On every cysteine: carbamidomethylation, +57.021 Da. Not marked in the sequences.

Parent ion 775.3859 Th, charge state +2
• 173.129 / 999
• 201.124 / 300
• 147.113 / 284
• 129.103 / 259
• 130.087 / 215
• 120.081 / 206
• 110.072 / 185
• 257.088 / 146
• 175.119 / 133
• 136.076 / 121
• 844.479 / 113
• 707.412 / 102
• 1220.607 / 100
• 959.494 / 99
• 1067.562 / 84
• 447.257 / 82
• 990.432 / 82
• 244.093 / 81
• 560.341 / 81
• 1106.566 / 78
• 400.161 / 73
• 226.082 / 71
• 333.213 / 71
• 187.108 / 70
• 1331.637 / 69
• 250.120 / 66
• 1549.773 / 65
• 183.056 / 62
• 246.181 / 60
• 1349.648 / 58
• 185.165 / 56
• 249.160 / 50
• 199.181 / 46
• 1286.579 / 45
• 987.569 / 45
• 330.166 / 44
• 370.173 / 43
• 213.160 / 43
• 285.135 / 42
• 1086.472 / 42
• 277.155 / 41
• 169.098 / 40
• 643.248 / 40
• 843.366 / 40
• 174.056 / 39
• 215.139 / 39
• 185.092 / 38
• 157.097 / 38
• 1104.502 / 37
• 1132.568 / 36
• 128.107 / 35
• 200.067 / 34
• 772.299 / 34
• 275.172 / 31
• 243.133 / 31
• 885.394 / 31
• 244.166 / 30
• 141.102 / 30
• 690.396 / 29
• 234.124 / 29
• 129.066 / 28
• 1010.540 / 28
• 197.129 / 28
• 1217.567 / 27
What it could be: {"SIENFDHFLNSVK": "confident"}
Modifications: none
Precursor mass error: -0.0 ppm
Residues the ladder does not order: S1-I2, D6-H7
Fragment annotation:
* 147.113 = y1 +K
* 246.181 = y2 +V
* 333.213 = y3 +S
* 447.257 = y4 +N
* 560.341 = y5 +L
* 707.412 = y6 +F
* 959.494 = y8 +DH
* 1106.566 = y9 +F
* 1220.607 = y10 +N
* 1349.648 = y11 +E
* 201.124 = b2 +SI
* 330.166 = b3 +E
* 843.366 = b7
* 990.432 = b8 +F
* 1217.567 = b10 +LN
* 129.103 = y1-H2O
* 130.087 = y1-NH3
* 1331.637 = y11-H2O
* 1286.579 = b11-H2O
* 173.129 = a2
* 1549.773 = precursor
* 169.098 = internal SV-H2O
* 187.108 = internal SV
* 215.139 = internal IE-CO
* 226.082 = internal EN-H2O
* 243.133 = internal IE
* 244.093 = internal EN
* 285.135 = internal HF
* 400.161 = internal FDH
* 110.072 = Imm-H
* 120.081 = Imm-F

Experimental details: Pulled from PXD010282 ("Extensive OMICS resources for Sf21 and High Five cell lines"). Species in the dataset: Spodoptera frugiperda and Trichoplusia ni. Experimental condition: strain: Sf21; material: cells; extract: tryptic peptides, high pH reversed-phase prefractionated; method: MaxQuant Andromeda peak list, HCD FTMS. Enzyme used for proteolysis: trypsin. Fragment m/z values are singly charged equivalents where a charge could be assigned, and as recorded otherwise.